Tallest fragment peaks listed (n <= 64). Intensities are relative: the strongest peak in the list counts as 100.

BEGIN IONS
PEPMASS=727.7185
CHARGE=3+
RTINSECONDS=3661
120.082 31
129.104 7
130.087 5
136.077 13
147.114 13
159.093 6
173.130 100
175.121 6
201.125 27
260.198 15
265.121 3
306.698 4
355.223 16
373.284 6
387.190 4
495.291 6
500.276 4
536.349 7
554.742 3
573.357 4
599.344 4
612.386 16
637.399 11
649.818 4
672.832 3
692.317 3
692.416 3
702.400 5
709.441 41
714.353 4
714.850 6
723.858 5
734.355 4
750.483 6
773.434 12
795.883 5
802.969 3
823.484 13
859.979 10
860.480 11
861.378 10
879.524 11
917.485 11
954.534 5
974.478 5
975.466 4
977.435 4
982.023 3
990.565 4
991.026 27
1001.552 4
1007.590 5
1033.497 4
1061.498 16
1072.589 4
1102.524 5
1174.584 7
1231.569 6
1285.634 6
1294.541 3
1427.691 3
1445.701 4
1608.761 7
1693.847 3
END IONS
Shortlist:
1) SLFDDRPTEIQELTYIIK | near certain
Chemical formula: C99H157N23O32; Calculated mass: 2180.1365 Da; Precursor mass error: -1.3 ppm; Matched intensity: 59%; Backbone bonds with an ion: 13 of 17
Fragment annotation: {"immonium F": 120.082, "y1-H2O": 129.104, "y1-NH3": 130.087, "immonium Y": 136.077, "y1": 147.114, "a2": 173.130, "b2": 201.125, "y2": 260.198, "int TY": 265.121, "y3": 373.284, "y8-H2O^2+": 495.291, "y4": 536.349, "y5": 637.399, "b6": 734.355, "y6": 750.483, "y14^2+": 859.979, "y14^2+ iso1": 860.480, "y7": 879.524, "y15^2+": 917.485, "y16-H2O^2+": 982.023, "y8-NH3": 990.565, "y16^2+": 991.026, "y8": 1007.590, "a9": 1033.497, "b9": 1061.498, "b10": 1174.584}

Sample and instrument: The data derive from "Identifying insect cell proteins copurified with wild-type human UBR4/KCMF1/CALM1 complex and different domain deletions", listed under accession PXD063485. Sampled organism(s): Trichoplusia ni. Experimental condition: strain: High Five cells; material: purified recombinant human UBR4/KCMF1/CALM1 complex with copurified insect proteins; extract: HisTrap affinity and size-exclusion purification. The digest was prepared with trypsin. The measurements used Orbitrap Exploris 480 as the mass spectrometer and HCD for fragmentation.